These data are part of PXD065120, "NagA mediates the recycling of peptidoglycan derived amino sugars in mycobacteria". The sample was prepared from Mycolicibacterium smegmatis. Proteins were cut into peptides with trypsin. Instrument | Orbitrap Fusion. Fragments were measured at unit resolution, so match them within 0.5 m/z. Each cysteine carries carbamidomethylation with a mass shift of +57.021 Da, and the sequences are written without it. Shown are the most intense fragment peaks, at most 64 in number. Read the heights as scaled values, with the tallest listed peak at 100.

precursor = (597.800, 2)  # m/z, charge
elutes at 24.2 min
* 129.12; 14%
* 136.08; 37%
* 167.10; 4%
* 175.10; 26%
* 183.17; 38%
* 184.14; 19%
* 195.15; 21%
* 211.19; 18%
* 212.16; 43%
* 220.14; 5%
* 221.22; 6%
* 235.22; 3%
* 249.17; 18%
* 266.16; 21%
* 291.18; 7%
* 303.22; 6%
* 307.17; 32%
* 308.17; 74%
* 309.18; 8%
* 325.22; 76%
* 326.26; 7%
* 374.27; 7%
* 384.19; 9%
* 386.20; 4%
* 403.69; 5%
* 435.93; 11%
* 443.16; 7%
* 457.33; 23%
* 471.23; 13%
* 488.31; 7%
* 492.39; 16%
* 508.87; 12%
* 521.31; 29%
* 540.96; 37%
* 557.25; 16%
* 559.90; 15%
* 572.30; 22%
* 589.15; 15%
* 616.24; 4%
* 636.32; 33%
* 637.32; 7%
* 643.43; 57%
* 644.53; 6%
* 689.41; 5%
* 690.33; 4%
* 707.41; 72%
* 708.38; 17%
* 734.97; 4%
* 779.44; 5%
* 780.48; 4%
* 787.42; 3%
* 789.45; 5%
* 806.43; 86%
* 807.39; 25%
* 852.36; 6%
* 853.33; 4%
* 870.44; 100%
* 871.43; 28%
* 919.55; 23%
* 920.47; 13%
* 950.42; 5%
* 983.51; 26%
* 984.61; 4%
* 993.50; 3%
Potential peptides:
1. NPLYADAM[Oxidation]KR | firm
Backbone bonds with an ion: 8 of 9; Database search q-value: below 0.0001; Source protein: Beta-ketoadipyl CoA thiolase (MSMEG_5273, A0R2Y1); Position in protein: 136-145; Organism: Mycolicibacterium smegmatis; Measured neutral mass: 1193.585 Da; Stretches of unproven order: A7-M8
Peak assignments:
* 129.12; 14% <?>
* 136.08; 37% <imm(Y)>
* 167.10; 4% <?>
* 175.10; 26% <y(1)>
* 183.17; 38% <?>
* 184.14; 19% <?>
* 195.15; 21% <b(2)-NH3>
* 211.19; 18% <?>
* 212.16; 43% <b(2)>
* 220.14; 5% <?>
* 221.22; 6% <?>
* 235.22; 3% <?>
* 249.17; 18% <?>
* 266.16; 21% <?>
* 291.18; 7% <?>
* 303.22; 6% <y(2)>
* 307.17; 32% <b(3)-H2O>
* 308.17; 74% <b(3)-NH3>
* 309.18; 8% <?>
* 325.22; 76% <b(3)>
* 326.26; 7% <?>
* 374.27; 7% <?>
* 384.19; 9% <?>
* 386.20; 4% <?>
* 403.69; 5% <?>
* 435.93; 11% <y(7)^2>
* 443.16; 7% <?>
* 457.33; 23% <?>
* 471.23; 13% <b(4)-NH3>
* 488.31; 7% <b(4)>
* 492.39; 16% <y(8)^2>
* 508.87; 12% <?>
* 521.31; 29% <y(4)>
* 540.96; 37% <y(9)^2>
* 557.25; 16% <?>
* 559.90; 15% <?>
* 572.30; 22% <?>
* 589.15; 15% <p-H2O^2>
* 616.24; 4% <?>
* 636.32; 33% <y(5)>
* 637.32; 7% <y(5) isotope>
* 643.43; 57% <?>
* 644.53; 6% <?>
* 689.41; 5% <y(6)-H2O>
* 690.33; 4% <?>
* 707.41; 72% <y(6)>
* 708.38; 17% <y(6) isotope>
* 734.97; 4% <?>
* 779.44; 5% <?>
* 780.48; 4% <?>
* 787.42; 3% <?>
* 789.45; 5% <?>
* 806.43; 86% <?>
* 807.39; 25% <?>
* 852.36; 6% <y(7)-H2O>
* 853.33; 4% <?>
* 870.44; 100% <y(7)>
* 871.43; 28% <y(7) isotope>
* 919.55; 23% <?>
* 920.47; 13% <?>
* 950.42; 5% <?>
* 983.51; 26% <y(8)>
* 984.61; 4% <y(8) isotope>
* 993.50; 3% <?>